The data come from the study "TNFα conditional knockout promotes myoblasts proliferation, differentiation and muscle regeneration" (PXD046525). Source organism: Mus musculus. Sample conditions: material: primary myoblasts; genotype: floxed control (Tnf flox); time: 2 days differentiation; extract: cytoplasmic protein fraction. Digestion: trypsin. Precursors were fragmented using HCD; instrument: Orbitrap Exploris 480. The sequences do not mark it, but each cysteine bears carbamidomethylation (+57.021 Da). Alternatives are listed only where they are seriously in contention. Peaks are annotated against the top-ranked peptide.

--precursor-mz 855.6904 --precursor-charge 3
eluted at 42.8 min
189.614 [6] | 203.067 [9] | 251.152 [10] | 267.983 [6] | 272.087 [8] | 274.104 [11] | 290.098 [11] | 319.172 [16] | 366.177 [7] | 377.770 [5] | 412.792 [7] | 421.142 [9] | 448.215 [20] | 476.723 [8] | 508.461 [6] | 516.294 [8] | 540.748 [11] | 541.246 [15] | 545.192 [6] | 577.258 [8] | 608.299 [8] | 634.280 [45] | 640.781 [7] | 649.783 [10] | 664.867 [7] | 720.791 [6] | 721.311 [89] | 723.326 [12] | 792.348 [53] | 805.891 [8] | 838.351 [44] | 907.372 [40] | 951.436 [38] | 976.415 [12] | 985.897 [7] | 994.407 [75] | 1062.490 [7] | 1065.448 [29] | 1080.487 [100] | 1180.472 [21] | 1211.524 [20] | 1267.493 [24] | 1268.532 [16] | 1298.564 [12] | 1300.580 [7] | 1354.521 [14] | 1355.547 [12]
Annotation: 203.067 is internal SD, 251.152 is b2, 272.087 is internal SSD-18, 274.104 is internal SDA, 290.098 is internal SSD, 319.172 is y3, 366.177 is b3, 448.215 is y4, 540.748 is b9^2, 541.246 is b9^2 iso1, 577.258 is y5, 608.299 is b5, 634.280 is y6, 640.781 is b11-18^2, 649.783 is b11^2, 721.311 is y7, 723.326 is b6, 792.348 is y8, 838.351 is b7, 907.372 is y9, 951.436 is b8, 985.897 is b19-18^2, 994.407 is y10, 1065.448 is y11, 1080.487 is b9, 1180.472 is y12, 1211.524 is b10, 1267.493 is y13, 1298.564 is b11, 1354.521 is y14
Ranked matches:
#1 IHDLEDDLEMSSDASDASGEEGSR, probability 99%
Modified residues: none | Calculated mass: 2564.0456 Da | Intensity explained: 85% | Cleavages seen: 19 of 23 | Protein: General transcription factor IIF subunit 1 (Gtf2f1, Q3THK3) | Residues: 207-230 | Protein's organism: Mus musculus | Neutral mass: 2564.049 Da